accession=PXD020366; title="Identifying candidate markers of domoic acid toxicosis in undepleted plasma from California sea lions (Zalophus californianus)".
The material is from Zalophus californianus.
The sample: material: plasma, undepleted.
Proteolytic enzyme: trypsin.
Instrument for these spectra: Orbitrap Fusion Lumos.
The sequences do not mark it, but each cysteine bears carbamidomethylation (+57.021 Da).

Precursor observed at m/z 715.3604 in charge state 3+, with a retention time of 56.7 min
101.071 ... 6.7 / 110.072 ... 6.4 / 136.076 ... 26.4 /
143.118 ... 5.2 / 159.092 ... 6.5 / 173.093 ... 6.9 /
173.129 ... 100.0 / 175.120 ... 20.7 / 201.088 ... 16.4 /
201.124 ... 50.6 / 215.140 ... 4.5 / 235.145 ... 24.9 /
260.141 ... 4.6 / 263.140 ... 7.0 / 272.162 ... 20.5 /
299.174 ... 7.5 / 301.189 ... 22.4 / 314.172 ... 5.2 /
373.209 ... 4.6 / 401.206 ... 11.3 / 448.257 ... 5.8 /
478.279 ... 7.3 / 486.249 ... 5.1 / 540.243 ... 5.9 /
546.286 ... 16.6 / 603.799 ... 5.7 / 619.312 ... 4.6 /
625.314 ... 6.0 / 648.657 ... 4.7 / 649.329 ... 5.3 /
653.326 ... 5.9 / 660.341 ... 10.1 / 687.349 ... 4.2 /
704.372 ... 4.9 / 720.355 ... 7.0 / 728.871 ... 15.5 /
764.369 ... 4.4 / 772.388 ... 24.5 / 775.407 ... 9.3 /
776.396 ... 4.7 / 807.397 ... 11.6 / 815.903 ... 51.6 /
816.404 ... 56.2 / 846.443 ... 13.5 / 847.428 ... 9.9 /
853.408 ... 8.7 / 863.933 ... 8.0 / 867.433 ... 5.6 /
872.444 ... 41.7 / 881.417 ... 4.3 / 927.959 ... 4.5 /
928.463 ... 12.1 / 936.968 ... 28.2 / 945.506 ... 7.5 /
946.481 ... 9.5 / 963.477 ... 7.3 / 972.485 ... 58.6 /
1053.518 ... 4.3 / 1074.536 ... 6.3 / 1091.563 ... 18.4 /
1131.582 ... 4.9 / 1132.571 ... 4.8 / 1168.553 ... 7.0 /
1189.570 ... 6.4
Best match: SLAELSSHLDQQVEEFRR - almost certain, 99%
Modifications: none; Formula: C91H146N28O32; Calculated monoisotopic mass: 2143.0658 Da; Precursor error: -3.0 ppm; Intensity explained: 71%; Bond coverage: 10 of 17; Source protein: Apolipoprotein A-IV (APOA4, A0A6J2C0Z8)
Peak annotations:
101.071 ... 6.7 immonium Q / 110.072 ... 6.4 immonium H / 136.076 ... 26.4 none /
143.118 ... 5.2 none / 159.092 ... 6.5 none / 173.093 ... 6.9 int. AE-CO /
173.129 ... 100.0 a2 / 175.120 ... 20.7 y1 / 201.088 ... 16.4 int. AE /
201.124 ... 50.6 b2 / 215.140 ... 4.5 none / 235.145 ... 24.9 none /
260.141 ... 4.6 none / 263.140 ... 7.0 none / 272.162 ... 20.5 b3 /
299.174 ... 7.5 none / 301.189 ... 22.4 none / 314.172 ... 5.2 int. LAE /
373.209 ... 4.6 a4 / 401.206 ... 11.3 b4 / 448.257 ... 5.8 none /
478.279 ... 7.3 none / 486.249 ... 5.1 none / 540.243 ... 5.9 none /
546.286 ... 16.6 y8 2+ / 603.799 ... 5.7 y9 2+ / 619.312 ... 4.6 none /
625.314 ... 6.0 none / 648.657 ... 4.7 y16 3+ / 649.329 ... 5.3 none /
653.326 ... 5.9 none / 660.341 ... 10.1 y10 2+ / 687.349 ... 4.2 none /
704.372 ... 4.9 none / 720.355 ... 7.0 y11-NH3 2+ / 728.871 ... 15.5 y11 2+ /
764.369 ... 4.4 none / 772.388 ... 24.5 y12 2+ / 775.407 ... 9.3 none /
776.396 ... 4.7 none / 807.397 ... 11.6 b8-H2O / 815.903 ... 51.6 y13 2+ /
816.404 ... 56.2 y13 2+ 13C / 846.443 ... 13.5 none / 847.428 ... 9.9 none /
853.408 ... 8.7 none / 863.933 ... 8.0 y14-NH3 2+ / 867.433 ... 5.6 none /
872.444 ... 41.7 y14 2+ / 881.417 ... 4.3 none / 927.959 ... 4.5 y15-H2O 2+ /
928.463 ... 12.1 none / 936.968 ... 28.2 y15 2+ / 945.506 ... 7.5 none /
946.481 ... 9.5 y7-NH3 / 963.477 ... 7.3 y16-H2O 2+ / 972.485 ... 58.6 y16 2+ /
1053.518 ... 4.3 b10 / 1074.536 ... 6.3 y8-NH3 / 1091.563 ... 18.4 y8 /
1131.582 ... 4.9 none / 1132.571 ... 4.8 none / 1168.553 ... 7.0 none /
1189.570 ... 6.4 y9-NH3